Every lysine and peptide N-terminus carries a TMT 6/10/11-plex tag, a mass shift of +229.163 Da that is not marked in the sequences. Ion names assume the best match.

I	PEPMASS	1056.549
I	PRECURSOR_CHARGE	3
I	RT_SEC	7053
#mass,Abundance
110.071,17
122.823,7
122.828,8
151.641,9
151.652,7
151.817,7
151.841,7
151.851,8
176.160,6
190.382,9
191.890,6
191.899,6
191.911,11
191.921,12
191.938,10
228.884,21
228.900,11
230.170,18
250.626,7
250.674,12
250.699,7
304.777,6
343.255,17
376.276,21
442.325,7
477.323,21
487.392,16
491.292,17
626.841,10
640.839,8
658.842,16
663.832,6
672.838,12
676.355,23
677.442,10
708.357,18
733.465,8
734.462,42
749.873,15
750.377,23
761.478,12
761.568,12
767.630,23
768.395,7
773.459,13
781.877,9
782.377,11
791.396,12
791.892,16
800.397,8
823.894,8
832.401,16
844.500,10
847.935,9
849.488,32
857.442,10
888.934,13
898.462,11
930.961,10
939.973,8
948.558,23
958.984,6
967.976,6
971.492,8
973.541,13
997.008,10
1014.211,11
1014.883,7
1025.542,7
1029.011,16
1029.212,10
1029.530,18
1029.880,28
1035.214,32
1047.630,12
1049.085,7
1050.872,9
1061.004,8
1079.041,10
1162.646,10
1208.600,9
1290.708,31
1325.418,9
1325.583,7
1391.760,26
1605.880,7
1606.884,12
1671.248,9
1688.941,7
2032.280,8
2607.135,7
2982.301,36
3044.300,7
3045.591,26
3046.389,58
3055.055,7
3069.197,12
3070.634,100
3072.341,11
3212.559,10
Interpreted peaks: [(376.276, "y1"), (477.323, "y2"), (677.442, "y4"), (734.462, "y5"), (849.488, "y6"), (948.558, "y7"), (1047.630, "y8"), (1162.646, "y9"), (1290.708, "y11"), (1391.760, "y12"), (1605.880, "y14"), (343.255, "b1"), (442.325, "b2"), (773.459, "b5"), (844.500, "b6"), (973.541, "b7"), (672.838, "b10++"), (708.357, "b11++"), (781.877, "b12++"), (832.401, "b13++"), (888.934, "b14++"), (967.976, "b16++"), (1061.004, "b18++"), (663.832, "b10-H2O++"), (1035.214, "parent-CH4SO+++"), (1050.872, "parent-NH3+++"), (110.071, "imm(H)"), (230.170, "cleaved tag"), (782.377, "b12++ isotope"), (1606.884, "y14 isotope")]
Proposed sequence: IVTTEAEM(ox)SHAM(ox)TLTGADVVDGTVTK
Confidence in the match: high
PTMs: oxidation on M8 and oxidation on M12; Formula: C128[13C]8H229N31[15N]2O48S2; Calculated monoisotopic mass: 3166.6143 Da; Matched intensity: 34%; Bonds covered: 20 of 25; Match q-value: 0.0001

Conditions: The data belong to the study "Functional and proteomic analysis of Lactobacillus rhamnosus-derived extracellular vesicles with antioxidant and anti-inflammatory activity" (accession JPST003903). Species of origin: Lacticaseibacillus rhamnosus. The study compares the proteomes of naturally secreted extracellular vesicles (EVs) and artificially generated cell-derived vesicles (CDVs) from a water kefir isolate of Lactobacillus rhamnosus. The vesicle types were also compared in antioxidant and anti-inflammatory cell assays. Six samples were TMT 6-plex labelled and pooled into one LC-MS/MS run. The sample: strain: BS-Pro-8 (KCTC 15876BP); material: bacterial vesicles (extracellular vesicles and cell-derived vesicles, pooled); method: TMT 6-plex, nano-LC C18, Orbitrap Exploris 480; tmt channels: extracellular vesicles and cell-derived vesicles. Cleavage enzyme: trypsin. The data were collected using HCD fragmentation.